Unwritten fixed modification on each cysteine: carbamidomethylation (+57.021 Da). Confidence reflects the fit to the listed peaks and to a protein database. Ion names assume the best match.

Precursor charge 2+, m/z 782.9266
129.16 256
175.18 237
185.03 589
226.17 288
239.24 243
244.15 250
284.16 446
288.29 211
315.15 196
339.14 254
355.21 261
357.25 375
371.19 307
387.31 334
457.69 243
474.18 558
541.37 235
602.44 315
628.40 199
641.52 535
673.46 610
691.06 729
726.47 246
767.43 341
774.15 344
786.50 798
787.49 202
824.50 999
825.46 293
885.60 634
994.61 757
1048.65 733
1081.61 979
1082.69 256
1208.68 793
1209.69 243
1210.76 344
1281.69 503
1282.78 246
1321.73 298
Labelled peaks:
* 175.18 = y1 +R
* 288.29 = y2 +L
* 387.31 = y3 +V
* 767.43 = y7
* 824.50 = y8 +G
* 994.61 = y10 +GI
* 1081.61 = y11 +S
* 541.37 = y11++
* 1210.76 = y12 +E
* 1281.69 = y13 +A
* 641.52 = y13++
* 691.06 = y14++ +V
* 726.47 = y15++ +A
* 185.03 = b2 +IA
* 284.16 = b3 +V
* 355.21 = b4 +A
* 628.40 = b7 +ESG
* 774.15 = precursor-H2O++
* 825.46 = y8 13C
* 1082.69 = y11 13C
* 1282.78 = y13 13C
Interpretation: IAVAESGIGGHADVLR
Chance of being right: 99%
Other contenders: none close
Mods: none | Molecular formula: C67H113N21O22 | Calculated mass: 1563.8369 Da | Backbone bonds with an ion: 12 of 15 | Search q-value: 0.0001 | From protein: Indole-3-glycerol phosphate synthase (trpC, A0AAX3WE49) | Residues: 235-250 | Precursor neutral mass: 1563.839 Da | Stretches of unproven order: G10-D13

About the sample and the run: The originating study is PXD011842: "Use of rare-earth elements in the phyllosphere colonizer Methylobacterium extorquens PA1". The sample is from Methylorubrum extorquens PA1. Conditions of this sample: strain: PA1; material: bacterial cells. Proteins were cut into peptides with trypsin. Run on Orbitrap Fusion, fragmented with HCD. MS2 resolution: low (0.5 m/z tolerance).